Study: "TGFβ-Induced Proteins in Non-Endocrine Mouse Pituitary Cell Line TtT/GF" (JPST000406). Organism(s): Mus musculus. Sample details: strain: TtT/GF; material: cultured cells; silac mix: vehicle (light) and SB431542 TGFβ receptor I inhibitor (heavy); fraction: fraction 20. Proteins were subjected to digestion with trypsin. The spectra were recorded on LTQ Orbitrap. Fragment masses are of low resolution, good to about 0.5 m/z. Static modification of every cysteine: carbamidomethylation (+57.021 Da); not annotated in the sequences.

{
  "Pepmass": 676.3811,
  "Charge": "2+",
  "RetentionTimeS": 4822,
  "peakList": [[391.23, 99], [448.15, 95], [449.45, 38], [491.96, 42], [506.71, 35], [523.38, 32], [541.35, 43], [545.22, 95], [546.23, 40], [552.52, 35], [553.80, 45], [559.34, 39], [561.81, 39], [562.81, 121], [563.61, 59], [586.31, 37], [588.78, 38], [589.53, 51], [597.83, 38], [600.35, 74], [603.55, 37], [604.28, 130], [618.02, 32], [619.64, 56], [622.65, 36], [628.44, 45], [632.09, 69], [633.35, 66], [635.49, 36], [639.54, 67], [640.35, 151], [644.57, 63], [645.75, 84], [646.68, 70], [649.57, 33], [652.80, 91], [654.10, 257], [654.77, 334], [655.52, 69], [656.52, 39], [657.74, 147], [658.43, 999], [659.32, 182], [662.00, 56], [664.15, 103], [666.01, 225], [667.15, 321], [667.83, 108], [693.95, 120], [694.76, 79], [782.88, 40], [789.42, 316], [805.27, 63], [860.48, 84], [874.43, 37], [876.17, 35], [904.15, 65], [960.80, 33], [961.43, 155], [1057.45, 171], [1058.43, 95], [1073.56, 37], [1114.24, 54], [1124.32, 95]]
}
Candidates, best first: {"NLYTAMPLPIGR[Label:13C(6)]": "very strong"}
Intensity explained: 40% | Cleavages seen: 6 of 11 | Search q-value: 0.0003 | Source protein: Protein argonaute-2 (Ago2, Q8CJG0) | Organism: Mus musculus | Observed mass: 1350.748 Da | Order not shown by the fragments: N1-L2, P7-L8, P9-R12
Fragment assignments: 391.23 = b3; 448.15 = y4; 545.22 = b5-H2O; 562.81 = y10 2+; 658.43 = y6; 659.32 = y6 isotope; 667.15 = parent-H2O 2+; 789.42 = y7; 860.48 = y8; 961.43 = y9; 1124.32 = y10